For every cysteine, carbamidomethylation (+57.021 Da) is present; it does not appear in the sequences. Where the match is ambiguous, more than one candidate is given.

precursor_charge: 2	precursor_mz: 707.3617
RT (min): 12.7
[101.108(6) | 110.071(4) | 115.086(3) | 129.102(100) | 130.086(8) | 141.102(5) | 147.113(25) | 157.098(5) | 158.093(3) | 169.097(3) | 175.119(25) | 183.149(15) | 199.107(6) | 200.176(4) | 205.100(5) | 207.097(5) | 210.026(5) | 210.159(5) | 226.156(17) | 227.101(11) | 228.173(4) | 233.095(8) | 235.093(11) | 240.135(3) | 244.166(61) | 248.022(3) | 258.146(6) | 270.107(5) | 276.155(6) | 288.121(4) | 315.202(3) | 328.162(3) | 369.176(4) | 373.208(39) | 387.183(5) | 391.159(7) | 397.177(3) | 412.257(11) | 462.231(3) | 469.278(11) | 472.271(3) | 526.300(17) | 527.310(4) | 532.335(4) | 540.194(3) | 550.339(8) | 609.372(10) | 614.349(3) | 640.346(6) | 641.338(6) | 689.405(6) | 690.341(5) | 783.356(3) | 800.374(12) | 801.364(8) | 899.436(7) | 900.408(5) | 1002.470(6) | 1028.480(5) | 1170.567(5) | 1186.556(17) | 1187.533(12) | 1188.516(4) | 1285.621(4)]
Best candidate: KVGTEVCNGGPAPK (very high)
Calculated mass: 1412.7082 Da
From protein: Rod cGMP-specific 3',5'-cyclic phosphodiesterase subunit beta (Pde6b, P23440)
Organism: Mus musculus
Observed mass: 1412.709 Da
Assigned peaks: 101.108 [a(1)] | 129.102 [y(1)-H2O] | 130.086 [y(1)-NH3] | 147.113 [y(1)] | 200.176 [a(2)] | 210.159 [b(2)-H2O] | 226.156 [y(2)-H2O] | 228.173 [b(2)] | 240.135 [internal VGT-H2O] | 244.166 [y(2)] | 258.146 [internal VGT] | 270.107 [internal GTE-H2O] | 288.121 [internal GTE] | 315.202 [y(3)] | 412.257 [y(4)] | 469.278 [y(5)] | 526.300 [y(6)] | 614.349 [b(6)] | 640.346 [y(7)] | 783.356 [y(8)-NH3] | 800.374 [y(8)] | 899.436 [y(9)] | 1002.470 [b(10)] | 1028.480 [y(10)] | 1170.567 [b(12)] | 1186.556 [y(12)] | 1285.621 [y(13)]

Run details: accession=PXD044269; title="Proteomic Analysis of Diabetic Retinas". Sample organism: Mus musculus. Sample conditions: strain: C57BL/6J; material: retina; extract: global proteome (no glycan enrichment). Digestion of the proteins employed trypsin. The mass spectrometer used was LTQ Orbitrap Velos, with HCD as the fragmentation method.